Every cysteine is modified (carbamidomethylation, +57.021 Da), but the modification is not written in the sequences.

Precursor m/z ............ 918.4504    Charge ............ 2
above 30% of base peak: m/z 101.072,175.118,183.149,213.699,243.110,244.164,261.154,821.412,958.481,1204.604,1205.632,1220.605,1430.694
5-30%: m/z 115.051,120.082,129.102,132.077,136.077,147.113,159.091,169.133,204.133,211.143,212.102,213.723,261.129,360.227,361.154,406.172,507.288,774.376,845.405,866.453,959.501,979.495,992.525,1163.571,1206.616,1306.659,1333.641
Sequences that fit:
* GGQYPIGGDGIAQDFVGGK | 99%
Monoisotopic mass: 1834.8850 Da
Matched intensity: 41%
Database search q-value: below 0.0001
Residues whose order the peaks leave open: P5-I6, G8-I11, A12-D14
Assignments: 147.113 = y1; 204.133 = y2; 261.154 = y3; 360.227 = y4; 507.288 = y5; 821.412 = y8; 1163.571 = y12; 1220.605 = y13; 115.051 = b2; 243.110 = b3; 406.172 = b4; 129.102 = y1-H2O; 101.072 = imm. Q; 120.082 = imm. F; 136.077 = imm. Y

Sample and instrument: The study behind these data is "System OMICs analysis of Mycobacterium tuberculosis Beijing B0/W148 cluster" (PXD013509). The sample derives from Mycobacterium tuberculosis. Enzyme used for proteolysis: trypsin. Analysis was carried out on Q Exactive.